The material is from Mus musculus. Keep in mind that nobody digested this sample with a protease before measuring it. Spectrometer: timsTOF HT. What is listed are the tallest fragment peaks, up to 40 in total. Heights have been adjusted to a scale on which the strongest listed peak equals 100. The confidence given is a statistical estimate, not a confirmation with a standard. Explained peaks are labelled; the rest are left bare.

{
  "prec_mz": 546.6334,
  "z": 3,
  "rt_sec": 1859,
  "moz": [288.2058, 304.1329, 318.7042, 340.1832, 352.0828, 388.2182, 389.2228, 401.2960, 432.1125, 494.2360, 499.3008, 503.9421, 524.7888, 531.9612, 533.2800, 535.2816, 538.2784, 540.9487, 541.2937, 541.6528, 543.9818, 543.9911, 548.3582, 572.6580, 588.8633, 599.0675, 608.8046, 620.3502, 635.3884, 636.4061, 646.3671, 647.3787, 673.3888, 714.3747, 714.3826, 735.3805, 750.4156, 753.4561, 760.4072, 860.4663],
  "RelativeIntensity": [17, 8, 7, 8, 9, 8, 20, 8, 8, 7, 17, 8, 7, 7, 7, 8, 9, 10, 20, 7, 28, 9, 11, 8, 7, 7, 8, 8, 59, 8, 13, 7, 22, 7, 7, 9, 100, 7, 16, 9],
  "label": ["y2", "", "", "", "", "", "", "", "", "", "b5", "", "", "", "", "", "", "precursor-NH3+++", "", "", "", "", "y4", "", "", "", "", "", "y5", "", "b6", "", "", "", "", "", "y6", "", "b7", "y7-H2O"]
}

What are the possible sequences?
LGRTAFNQDSFLLR
Posterior probability: 0.99

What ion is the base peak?
What appears at m/z 750.4156 is y6, namely the last 6 residues (DSFLLR), charge 1+.

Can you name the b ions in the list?
b5, b6 and b7.

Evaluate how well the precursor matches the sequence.
The theoretical m/z is 546.6301, which gives an error of +6.0 ppm.

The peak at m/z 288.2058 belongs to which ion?
Ion y2 is the peak at m/z 288.2058: the last 2 residues (LR), charge 1+.